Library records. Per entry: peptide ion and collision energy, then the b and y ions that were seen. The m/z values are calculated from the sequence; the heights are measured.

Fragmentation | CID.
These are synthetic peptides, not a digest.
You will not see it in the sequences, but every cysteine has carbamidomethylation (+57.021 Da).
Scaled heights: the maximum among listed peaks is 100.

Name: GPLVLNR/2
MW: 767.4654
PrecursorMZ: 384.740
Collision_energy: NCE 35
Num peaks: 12
155.081 17 b2
175.119 11 y1
268.166 28 b3
289.162 15 y2
307.703 6 y5^2+
356.229 10 y6^2+
367.234 54 b4
402.246 100 y3
480.318 8 b5
501.314 62 y4
594.361 1 b6
614.398 23 y5

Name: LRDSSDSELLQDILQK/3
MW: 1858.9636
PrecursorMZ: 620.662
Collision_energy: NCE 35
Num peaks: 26
275.171 9 y2
372.716 6 y6^2+
388.255 25 y3
429.258 10 y7^2+
445.696 6 b8^2+
472.251 2 b4
485.800 8 y8^2+
501.340 11 y4
502.238 39 b9^2+
550.322 21 y9^2+
558.780 39 b10^2+
559.283 21 b5
593.838 4 y10^2+
616.366 2 y5
674.310 4 b6
680.323 19 b12^2+
736.865 42 b13^2+
738.383 3 y13^2+
744.425 50 y6
761.342 4 b7
793.407 42 b14^2+
857.509 100 y7
890.385 14 b8
970.593 3 y8
1003.469 20 b9
1116.553 4 b10

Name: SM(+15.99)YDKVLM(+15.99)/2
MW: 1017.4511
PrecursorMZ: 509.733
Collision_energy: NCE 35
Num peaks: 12
166.053 16 y1
235.075 25 b2
279.137 17 y2
378.206 3 y3
398.138 8 b3
427.210 2 b7^2+
466.217 8 y7^2+
621.328 19 y5
641.260 4 b5
740.328 20 b6
784.391 100 y6
853.412 44 b7

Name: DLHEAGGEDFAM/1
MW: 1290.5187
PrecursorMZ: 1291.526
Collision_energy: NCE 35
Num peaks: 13
495.220 8 b4
566.257 12 b5
623.278 6 b6
680.300 7 b7
726.276 1 y7
797.313 6 y8
809.342 25 b8
924.369 40 b9
926.356 5 y9
1063.415 32 y10
1071.438 59 b10
1142.475 100 b11
1176.499 20 y11

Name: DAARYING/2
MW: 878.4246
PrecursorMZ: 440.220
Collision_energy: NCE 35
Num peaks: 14
187.071 22 b2
190.082 43 y2
258.108 7 b3
303.166 6 y3
345.682 11 b6^2+
347.188 4 y6^2+
382.706 6 y7^2+
402.704 95 b7^2+
414.210 15 b4
466.230 9 y4
577.273 10 b5
622.331 14 y5
690.357 100 b6
693.368 37 y6

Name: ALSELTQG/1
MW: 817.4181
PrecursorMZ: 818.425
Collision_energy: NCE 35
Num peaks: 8
305.146 6 y3
401.203 9 b4
418.230 6 y4
514.287 40 b5
547.272 5 y5
615.335 54 b6
634.304 12 y6
743.393 100 b7

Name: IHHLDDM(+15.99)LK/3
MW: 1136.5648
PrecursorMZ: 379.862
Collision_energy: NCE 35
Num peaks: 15
130.602 1 y2^2+
147.113 2 y1
251.150 6 b2
308.664 10 b5^2+
366.177 9 b6^2+
388.209 13 b3
407.232 5 y3
439.695 8 b7^2+
444.218 10 y7^2+
496.237 4 b8^2+
512.748 100 y8^2+
522.259 10 y4
637.286 12 y5
750.370 4 y6
878.383 2 b7

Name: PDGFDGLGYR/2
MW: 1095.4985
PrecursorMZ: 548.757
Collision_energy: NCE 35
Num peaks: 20
175.119 4 y1
213.087 18 b2
270.108 13 b3
338.182 6 y2
395.204 45 y3
414.206 1 y7^2+
417.177 13 b4
442.717 1 y8^2+
500.230 2 y9^2+
508.288 12 y4
532.204 65 b5
565.309 100 y5
589.225 2 b6
680.336 66 y6
702.309 8 b7
759.331 2 b8
827.405 13 y7
884.426 75 y8
922.394 2 b9
999.453 34 y9

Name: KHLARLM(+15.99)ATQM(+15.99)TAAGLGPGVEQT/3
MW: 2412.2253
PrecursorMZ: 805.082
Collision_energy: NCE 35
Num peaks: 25
248.124 2 y2
360.237 1 b6^2+
377.167 3 y3
519.797 2 b9^2+
583.827 2 b10^2+
630.309 16 y6
657.344 3 b11^2+
687.331 29 y7
707.868 4 b12^2+
743.387 10 b13^2+
778.905 21 b14^2+
807.416 1 b15^2+
857.436 7 y9
863.958 100 b16^2+
866.503 2 b7
892.469 64 b17^2+
928.473 4 y10
937.540 1 b8
940.995 2 b18^2+
969.506 16 b19^2+
999.511 1 y11
1019.040 91 b20^2+
1074.543 4 y21^2+
1083.562 68 b21^2+
1147.591 6 b22^2+

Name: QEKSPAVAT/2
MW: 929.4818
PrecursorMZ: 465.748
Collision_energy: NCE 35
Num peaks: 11
191.103 19 y2
258.108 2 b2
290.171 2 y3
361.208 4 y4
370.701 11 b7^2+
406.219 100 b8^2+
545.293 1 y6
641.325 5 b6
673.388 5 y7
740.394 29 b7
811.431 6 b8

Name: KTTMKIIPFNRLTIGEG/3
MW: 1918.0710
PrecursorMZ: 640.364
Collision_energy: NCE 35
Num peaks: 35
205.082 1 y2
230.150 1 b2
262.103 5 y3
352.212 2 b6^2+
375.187 4 y4
408.754 12 b7^2+
430.235 1 y8^2+
457.281 2 b8^2+
462.238 2 b4
476.235 3 y5
503.769 2 y9^2+
530.815 4 b9^2+
552.296 41 y10^2+
587.836 7 b10^2+
589.319 9 y6
590.333 10 b5
608.838 13 y11^2+
665.380 2 y12^2+
703.417 7 b6
722.429 10 b12^2+
729.427 5 y13^2+
745.420 5 y7
772.953 16 b13^2+
794.948 4 y14^2+
816.501 23 b7
829.495 61 b14^2+
845.471 25 y15^2+
858.005 39 b15^2+
859.463 20 y8
895.995 100 y16^2+
913.554 2 b8
922.527 9 b16^2+
1006.532 3 y9
1103.584 31 y10
1216.668 2 y11

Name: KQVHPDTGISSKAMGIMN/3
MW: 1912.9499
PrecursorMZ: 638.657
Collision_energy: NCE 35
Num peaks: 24
264.101 6 y2
353.188 2 b6^2+
432.222 2 b8^2+
434.207 2 y4
488.764 18 b9^2+
493.288 8 b4
532.280 8 b10^2+
565.247 3 y5
575.796 2 b11^2+
590.341 1 b5
605.302 2 y12^2+
675.362 5 b13^2+
705.368 2 b6
711.342 7 y14^2+
740.882 12 b14^2+
764.379 3 y7
769.393 6 b15^2+
806.416 2 b7
825.935 65 b16^2+
851.411 5 y8
863.437 2 b8
891.456 100 b17^2+
938.443 8 y9
976.521 3 b9

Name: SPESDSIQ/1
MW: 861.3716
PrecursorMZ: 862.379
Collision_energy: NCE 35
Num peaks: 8
314.135 9 b3
401.167 5 b4
516.194 31 b5
549.251 6 y5
603.226 29 b6
678.294 3 y6
716.310 100 b7
775.347 3 y7